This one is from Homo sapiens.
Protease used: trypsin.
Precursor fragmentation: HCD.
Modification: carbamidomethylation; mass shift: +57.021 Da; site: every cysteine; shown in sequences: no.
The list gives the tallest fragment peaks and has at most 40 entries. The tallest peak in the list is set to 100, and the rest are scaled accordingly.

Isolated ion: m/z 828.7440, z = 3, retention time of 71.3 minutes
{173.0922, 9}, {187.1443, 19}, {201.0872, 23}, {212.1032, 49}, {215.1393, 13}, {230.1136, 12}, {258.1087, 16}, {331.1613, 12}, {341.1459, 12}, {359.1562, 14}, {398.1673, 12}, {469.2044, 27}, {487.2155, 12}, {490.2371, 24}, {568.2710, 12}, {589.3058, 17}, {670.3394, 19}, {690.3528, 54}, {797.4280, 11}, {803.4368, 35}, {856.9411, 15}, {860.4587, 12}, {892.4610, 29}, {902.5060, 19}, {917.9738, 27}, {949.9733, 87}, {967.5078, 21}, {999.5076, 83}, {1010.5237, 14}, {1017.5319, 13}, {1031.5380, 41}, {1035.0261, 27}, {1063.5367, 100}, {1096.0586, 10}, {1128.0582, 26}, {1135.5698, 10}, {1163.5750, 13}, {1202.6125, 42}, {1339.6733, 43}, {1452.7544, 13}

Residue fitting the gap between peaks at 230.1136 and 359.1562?
Here the gap is 129.0426, a match for glutamate (E) with its residue mass of 129.0426.

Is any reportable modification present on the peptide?
Yes. Modification list: oxidation on M10.

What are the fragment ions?
mz,ion
1063.54,y(21)^2
949.97,y(18)^2
999.51,y(19)^2
690.35,y(7)
212.10,b(3)-H2O
1339.67,y(13)
1202.61,y(12)
1031.54,y(21)-CH4SO^2
803.44,y(8)
892.46,y(17)^2
1035.03,y(20)^2
469.20,b(6)-H2O
917.97,y(18)-CH4SO^2
1128.06,y(22)^2
490.24,y(5)
201.09,internal AE
967.51,y(19)-CH4SO^2
187.14,internal IT-CO
670.34,y(13)^2
902.51,y(9)
589.31,y(6)
258.11,internal AEG
856.94,y(16)^2
359.16,b(4)
1163.58,y(23)^2
1452.75,y(14)
1017.53,y(10)
215.14,internal IT
341.15,b(4)-H2O
331.16,a(4)
860.46,y(17)-CH4SO^2
230.11,b(3)
398.17,b(5)-H2O
487.22,b(6)
568.27,b(7)-H2O
1096.06,y(22)-CH4SO^2
173.09,internal TA

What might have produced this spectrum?
GTAEGAVDAM[Oxidation]LLHGQDVITVSNGGR (99%)

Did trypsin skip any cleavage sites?
None were missed.

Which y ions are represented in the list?
y5, y6, y7, y8, y9, y10, y12, y13, y14, y16, y17, y18, y19, y20, y21, y22 and y23.

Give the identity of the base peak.
m/z 1063.5367 represents y(21)^2, namely the last 21 residues (GAVDAMLLHGQDVITVSNGGR), charge 2+.

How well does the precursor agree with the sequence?
Against the calculated m/z of 828.7431, the error is +1.1 ppm.